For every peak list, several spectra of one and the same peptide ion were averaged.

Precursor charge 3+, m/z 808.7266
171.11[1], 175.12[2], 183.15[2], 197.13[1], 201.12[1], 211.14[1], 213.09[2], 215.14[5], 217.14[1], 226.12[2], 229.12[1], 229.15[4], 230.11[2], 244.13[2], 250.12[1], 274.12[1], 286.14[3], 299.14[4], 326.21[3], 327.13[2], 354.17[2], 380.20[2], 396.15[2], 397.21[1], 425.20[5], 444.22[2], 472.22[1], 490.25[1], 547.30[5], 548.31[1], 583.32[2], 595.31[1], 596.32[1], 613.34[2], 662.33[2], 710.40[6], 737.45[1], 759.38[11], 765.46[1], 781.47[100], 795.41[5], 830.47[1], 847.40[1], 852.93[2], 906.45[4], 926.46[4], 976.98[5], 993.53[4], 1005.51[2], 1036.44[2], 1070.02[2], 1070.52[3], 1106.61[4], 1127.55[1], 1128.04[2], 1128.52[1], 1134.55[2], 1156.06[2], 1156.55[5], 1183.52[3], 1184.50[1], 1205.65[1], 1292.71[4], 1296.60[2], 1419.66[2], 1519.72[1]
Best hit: LGDWTFDERVAEVFPDMIQR
Probability correct: 99%
Other contenders: n/a
Modified residues: none | Elemental formula: C109H162N28O33S | Intensity explained: 29% | Source protein: Carboxy-S-adenosyl-L-methionine synthase (cmoA, P76290) | Position in protein: 15-34 | Organism: Escherichia coli | Order not shown by the fragments: E8-A11, M17-Q19
Annotated peaks: 171.11 b2, 175.12 y1, 286.14 b3, 380.20 y6 2+, 444.22 a4, 472.22 b4, 547.30 y4, 548.31 y4 M+1, 662.33 y5, 759.38 y6, 795.41 y13 2+, 852.93 y14 2+, 906.45 y7, 926.46 y15 2+, 976.98 y16 2+, 1005.51 y8, 1070.02 y17 2+, 1070.52 y17 2+ M+1, 1127.55 y18 2+, 1128.04 y18 2+ M+1, 1128.52 y18 2+ M+2, 1134.55 y9, 1156.06 y19 2+, 1156.55 y19 2+ M+1, 1419.66 b12

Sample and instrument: Species: Escherichia coli. Method used for fragmentation: HCD.